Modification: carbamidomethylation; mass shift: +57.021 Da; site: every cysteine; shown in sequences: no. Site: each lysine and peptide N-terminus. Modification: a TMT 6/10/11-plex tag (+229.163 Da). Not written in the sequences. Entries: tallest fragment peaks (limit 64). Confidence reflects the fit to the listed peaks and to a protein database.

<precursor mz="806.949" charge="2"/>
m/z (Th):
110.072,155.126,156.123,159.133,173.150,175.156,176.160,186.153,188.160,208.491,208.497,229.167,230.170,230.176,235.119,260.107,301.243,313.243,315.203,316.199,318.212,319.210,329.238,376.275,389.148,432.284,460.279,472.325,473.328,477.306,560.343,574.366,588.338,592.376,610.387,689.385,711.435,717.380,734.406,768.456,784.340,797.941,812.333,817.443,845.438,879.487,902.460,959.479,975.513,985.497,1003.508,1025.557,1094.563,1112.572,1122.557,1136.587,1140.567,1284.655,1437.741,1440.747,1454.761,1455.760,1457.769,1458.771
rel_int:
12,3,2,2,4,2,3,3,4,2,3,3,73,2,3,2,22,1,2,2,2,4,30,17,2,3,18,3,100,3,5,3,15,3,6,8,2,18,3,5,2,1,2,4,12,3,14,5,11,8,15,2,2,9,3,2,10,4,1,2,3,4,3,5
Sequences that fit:
1. VMQEQGTHPK (0.99)
Modifications: only the fixed ones
Elemental formula: C64[13C]8H119N17[15N]2O20S
Calculated mass: 1611.8809 Da
Share of listed intensity explained: 84%
Cleavages seen: 9 of 9
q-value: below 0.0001
Protein match: Myosin-9 (MYH9, P35579)
Protein positions: 546-555
Precursor neutral mass: 1611.883 Da
Residues the ladder does not order: none
Assignments:
110.072,immonium H
230.170,intact tag
235.119,int. HP
260.107,int. MQ
301.243,a(1)+
329.238,b(1)+
376.275,y(1)+
389.148,int. MQE
432.284,a(2)+
460.279,b(2)+
473.328,y(2)+
560.343,a(3)+
588.338,b(3)+
592.376,y(3)-H2O+
610.387,y(3)+
689.385,a(4)+
711.435,y(4)+
717.380,b(4)+
768.456,y(5)+
797.941,precursor-H2O++
817.443,a(5)+
845.438,b(5)+
879.487,y(6)-NH3+
902.460,b(6)+
975.513,a(7)+
985.497,b(7)-H2O+
1003.508,b(7)+
1025.557,y(7)+
1112.572,a(8)+
1122.557,b(8)-H2O+
1136.587,y(8)-NH3+
1140.567,b(8)+
1284.655,y(9)+

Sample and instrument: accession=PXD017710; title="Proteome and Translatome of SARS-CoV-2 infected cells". The biological material was derived from Homo sapiens. Methanol/chloroform precipitation, urea lysis, LysC/trypsin digestion, C18 SepPak desalting, TMT labelling, pooling, high-pH reversed-phase fractionation (8 fractions); Q Exactive HF. Sample details: run type: fraction series; material: cells; fraction: 4. Protease for the digest: trypsin. Instrument: Q Exactive HF; fragmentation: HCD.